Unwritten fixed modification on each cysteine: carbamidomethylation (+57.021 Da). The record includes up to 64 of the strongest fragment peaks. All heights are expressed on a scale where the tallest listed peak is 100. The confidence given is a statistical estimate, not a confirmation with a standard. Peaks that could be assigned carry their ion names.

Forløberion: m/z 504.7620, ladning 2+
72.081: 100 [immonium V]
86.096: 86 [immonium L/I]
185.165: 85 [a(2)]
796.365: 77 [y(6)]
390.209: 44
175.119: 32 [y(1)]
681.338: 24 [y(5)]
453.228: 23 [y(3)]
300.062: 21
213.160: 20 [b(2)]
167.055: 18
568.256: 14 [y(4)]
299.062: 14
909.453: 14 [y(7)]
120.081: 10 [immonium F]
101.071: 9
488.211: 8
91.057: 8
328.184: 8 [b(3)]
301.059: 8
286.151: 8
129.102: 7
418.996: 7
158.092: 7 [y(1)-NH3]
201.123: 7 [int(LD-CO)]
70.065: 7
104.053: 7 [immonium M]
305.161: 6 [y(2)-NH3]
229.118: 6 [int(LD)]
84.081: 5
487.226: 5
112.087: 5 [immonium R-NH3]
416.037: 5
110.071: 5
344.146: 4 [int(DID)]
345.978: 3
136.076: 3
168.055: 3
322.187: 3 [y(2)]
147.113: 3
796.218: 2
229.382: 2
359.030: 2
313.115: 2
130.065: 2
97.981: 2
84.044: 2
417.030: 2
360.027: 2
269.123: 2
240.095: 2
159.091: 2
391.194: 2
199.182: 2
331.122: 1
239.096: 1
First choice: VLDIDMFR
How sure: 99%
Also possible: n/a
Mods: none | Calculated mass: 1007.5110 Da | Intensity explained: 71% | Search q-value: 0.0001 | Order taken from the database: none

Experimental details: Organism of origin: Caenorhabditis elegans. Sample conditions: material: whole animals, neuronal proteins labelled by TurboID; genotype: pkc-1(nj3) loss of function; pan-neuronal TurboID; time: young adult; extract: streptavidin-enriched proteins, total peptides. Digestion was done with trypsin. Instrument: Q Exactive HF; fragmentation: HCD.